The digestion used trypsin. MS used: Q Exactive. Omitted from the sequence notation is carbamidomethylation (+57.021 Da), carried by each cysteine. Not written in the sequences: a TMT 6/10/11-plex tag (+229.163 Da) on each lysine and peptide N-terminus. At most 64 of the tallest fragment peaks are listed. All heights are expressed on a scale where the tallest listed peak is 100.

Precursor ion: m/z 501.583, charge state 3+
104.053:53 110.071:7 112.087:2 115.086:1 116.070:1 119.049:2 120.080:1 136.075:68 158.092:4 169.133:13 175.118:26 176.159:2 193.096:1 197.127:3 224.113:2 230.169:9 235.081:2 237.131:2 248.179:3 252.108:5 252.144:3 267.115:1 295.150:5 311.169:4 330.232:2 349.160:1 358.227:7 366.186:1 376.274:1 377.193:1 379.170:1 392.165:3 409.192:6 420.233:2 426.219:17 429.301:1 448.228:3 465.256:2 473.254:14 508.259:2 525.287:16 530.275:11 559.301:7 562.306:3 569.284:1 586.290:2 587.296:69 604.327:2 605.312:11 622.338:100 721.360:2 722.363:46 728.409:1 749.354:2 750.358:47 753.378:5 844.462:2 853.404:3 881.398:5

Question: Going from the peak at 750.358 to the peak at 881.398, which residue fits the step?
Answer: The distance between the peaks is 131.040, which fits the residue mass of methionine (M), 131.040.

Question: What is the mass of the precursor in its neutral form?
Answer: Applying (m/z − 1.00728) × 3 yields 1501.727 Da.

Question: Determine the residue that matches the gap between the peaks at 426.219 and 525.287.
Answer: The residue matching the gap of 99.068 is valine (V), residue mass 99.068.

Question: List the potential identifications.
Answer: QDGGYMPVNHR
Confidence: very strong

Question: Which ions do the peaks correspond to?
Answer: y5 = 622.34, b4 = 587.30, imm(Y) = 136.08, imm(M) = 104.05, b5 = 750.36, a5 = 722.36, y1 = 175.12, y3 = 426.22, y4 = 525.29, b2 = 473.25, internal PV-28 = 169.13, y5-17 = 605.31, b3 = 530.28, intact tag = 230.17, a4 = 559.30, b1 = 358.23, imm(H) = 110.07, y3-17 = 409.19, y6 = 753.38, internal NH = 252.11, b6 = 881.40, y2-17 = 295.15, y1-17 = 158.09, internal PVN = 311.17, internal PV = 197.13, internal PVNH = 448.23, a6 = 853.40, a1 = 330.23, internal NH-28 = 224.11, imm(R-17) = 112.09, y4-17 = 508.26, y6^2 = 377.19, b4-18 = 569.28

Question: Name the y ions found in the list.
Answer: y1, y3, y4, y5 and y6.

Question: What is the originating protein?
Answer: Ig-like domain-containing protein (NEMVEDRAFT_v1g200560, A7RQE6), residues 457 to 467 (other genes whose proteins hold it: 1).

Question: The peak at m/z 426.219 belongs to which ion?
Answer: m/z 426.219 is identified as y3, representing the last 3 residues (NHR), charge 1+.